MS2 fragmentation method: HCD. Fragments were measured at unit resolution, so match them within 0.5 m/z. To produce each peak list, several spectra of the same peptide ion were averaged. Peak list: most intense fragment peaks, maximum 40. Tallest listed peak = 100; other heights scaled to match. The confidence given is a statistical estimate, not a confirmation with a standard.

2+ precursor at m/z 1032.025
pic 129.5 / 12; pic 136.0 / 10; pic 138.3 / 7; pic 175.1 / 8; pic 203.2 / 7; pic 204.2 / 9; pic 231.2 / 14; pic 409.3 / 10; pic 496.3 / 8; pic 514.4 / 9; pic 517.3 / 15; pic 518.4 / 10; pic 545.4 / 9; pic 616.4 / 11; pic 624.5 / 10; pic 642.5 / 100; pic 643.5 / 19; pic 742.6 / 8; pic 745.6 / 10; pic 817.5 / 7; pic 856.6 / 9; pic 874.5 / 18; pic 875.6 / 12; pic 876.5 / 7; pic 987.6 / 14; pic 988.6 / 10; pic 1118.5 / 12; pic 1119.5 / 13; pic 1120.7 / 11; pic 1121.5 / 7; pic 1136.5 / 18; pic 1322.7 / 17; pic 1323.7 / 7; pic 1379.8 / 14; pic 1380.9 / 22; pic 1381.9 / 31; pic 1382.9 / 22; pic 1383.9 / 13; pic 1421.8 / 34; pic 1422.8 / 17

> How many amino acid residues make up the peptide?
Length: 18 residues.

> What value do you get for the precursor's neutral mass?
2062.035 Da, calculated as (m/z − 1.00728) × 2.

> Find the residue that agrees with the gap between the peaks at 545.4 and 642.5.
The gap amounts to 97.1; the matching residue is proline (P) at residue mass 97.1.

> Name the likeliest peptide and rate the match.
  MGYVQTHGYVWVPPTLSK: high

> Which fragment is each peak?
545.4: y5, 642.5: y6, 856.6: y15 2+, 817.5: b7, 874.5: b8, 1136.5: b10, 1322.7: b11, 1421.8: b12, 1118.5: b10-H2O, 1119.5: b10-NH3, 643.5: y6 13C, 875.6: b8 13C, 1120.7: b10-NH3 13C, 1323.7: b11 13C, 1422.8: b12 13C

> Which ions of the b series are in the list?
b7, b8, b10, b11 and b12.

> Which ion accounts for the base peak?
The peak at m/z 642.5 is y6: the last 6 residues (PPTLSK), charge 1+.

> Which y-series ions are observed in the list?
y5, y6 and y15.